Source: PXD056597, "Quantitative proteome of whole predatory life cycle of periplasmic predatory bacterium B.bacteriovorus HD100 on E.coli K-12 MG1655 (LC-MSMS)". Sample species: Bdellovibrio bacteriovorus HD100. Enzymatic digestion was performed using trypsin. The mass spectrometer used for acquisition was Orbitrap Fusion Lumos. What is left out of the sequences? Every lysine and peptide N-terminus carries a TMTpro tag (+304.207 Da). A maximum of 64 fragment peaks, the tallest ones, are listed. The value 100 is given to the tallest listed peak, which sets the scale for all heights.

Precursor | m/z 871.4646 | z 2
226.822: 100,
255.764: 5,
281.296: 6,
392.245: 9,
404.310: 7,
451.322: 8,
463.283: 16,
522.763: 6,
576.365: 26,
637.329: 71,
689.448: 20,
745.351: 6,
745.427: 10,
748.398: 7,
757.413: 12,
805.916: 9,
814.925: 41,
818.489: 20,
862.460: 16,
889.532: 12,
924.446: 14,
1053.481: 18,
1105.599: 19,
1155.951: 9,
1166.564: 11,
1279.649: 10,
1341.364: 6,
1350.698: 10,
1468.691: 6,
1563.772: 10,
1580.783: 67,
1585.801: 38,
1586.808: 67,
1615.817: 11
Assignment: SALIEATDSFRDL
Est. probability: 0.99
Monoisotopic mass: 1740.9219 Da
Matched intensity: 41%
Source protein: Proline iminopeptidase (pip, Q6MHR0)
Position in protein: 303-315
Precursor neutral mass: 1740.915 Da
Peak assignments: 392.25 = b1, 463.28 = b2, 576.37 = b3, 637.33 = y5, 689.45 = b4, 748.40 = b11++, 805.92 = b12++, 818.49 = b5, 862.46 = parent-H2O++, 889.53 = b6, 924.45 = y8, 1053.48 = y9, 1105.60 = b8, 1166.56 = y10, 1279.65 = y11, 1350.70 = y12